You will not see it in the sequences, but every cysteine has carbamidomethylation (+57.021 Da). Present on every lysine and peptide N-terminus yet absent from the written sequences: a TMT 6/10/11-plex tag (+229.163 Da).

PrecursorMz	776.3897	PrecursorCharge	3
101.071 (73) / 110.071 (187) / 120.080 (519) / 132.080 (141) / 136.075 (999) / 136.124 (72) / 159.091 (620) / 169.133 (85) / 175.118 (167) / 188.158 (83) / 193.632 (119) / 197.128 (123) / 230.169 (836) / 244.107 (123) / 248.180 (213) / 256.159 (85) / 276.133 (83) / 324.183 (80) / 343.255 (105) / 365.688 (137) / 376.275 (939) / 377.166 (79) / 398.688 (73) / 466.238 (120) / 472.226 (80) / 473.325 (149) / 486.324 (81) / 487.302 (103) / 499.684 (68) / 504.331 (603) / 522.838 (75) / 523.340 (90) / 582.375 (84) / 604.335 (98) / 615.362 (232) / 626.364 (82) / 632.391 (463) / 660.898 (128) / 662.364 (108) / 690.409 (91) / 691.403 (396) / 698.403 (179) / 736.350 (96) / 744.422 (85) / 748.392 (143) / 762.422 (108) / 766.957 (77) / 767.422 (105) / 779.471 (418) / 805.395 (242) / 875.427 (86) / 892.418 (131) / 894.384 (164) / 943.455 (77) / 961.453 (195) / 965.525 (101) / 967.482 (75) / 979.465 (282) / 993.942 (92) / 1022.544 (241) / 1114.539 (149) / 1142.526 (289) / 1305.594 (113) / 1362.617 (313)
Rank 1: ITCSGGSYSYGWFQQK - highly likely, 95%
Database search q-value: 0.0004; Protein: Ig-like domain-containing protein (A0A8V0ZZH6); Protein's organism: Gallus gallus; Measured neutral mass: 2326.147 Da; Residues whose order the peaks leave open: T2-C3, S4-G5, S7-S9
Fragment annotation: imm(Q) at 101.07, imm(F) at 120.08, imm(Y) at 136.08, imm(W) at 159.09, tag ion at 230.17, internal GW at 244.11, internal FQ at 276.13, b1 at 343.26, y1 at 376.28, y2-18 at 486.32, y2-17 at 487.30, y2 at 504.33, b3 at 604.34, y3-17 at 615.36, y3 at 632.39, b5 at 748.39, y4-17 at 762.42, y4 at 779.47, b6 at 805.40, y5 at 965.53, y6 at 1022.54, a9 at 1114.54, b9 at 1142.53, b10 at 1305.59, b11 at 1362.62

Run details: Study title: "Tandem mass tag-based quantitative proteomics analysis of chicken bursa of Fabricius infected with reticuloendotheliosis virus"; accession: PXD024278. The analysed material came from Gallus gallus. Sample details: strain: specific-pathogen-free chicken; material: bursa of Fabricius; fraction: 5. The sample was digested using trypsin. Fragment spectra were generated by HCD and measured on Q Exactive Plus.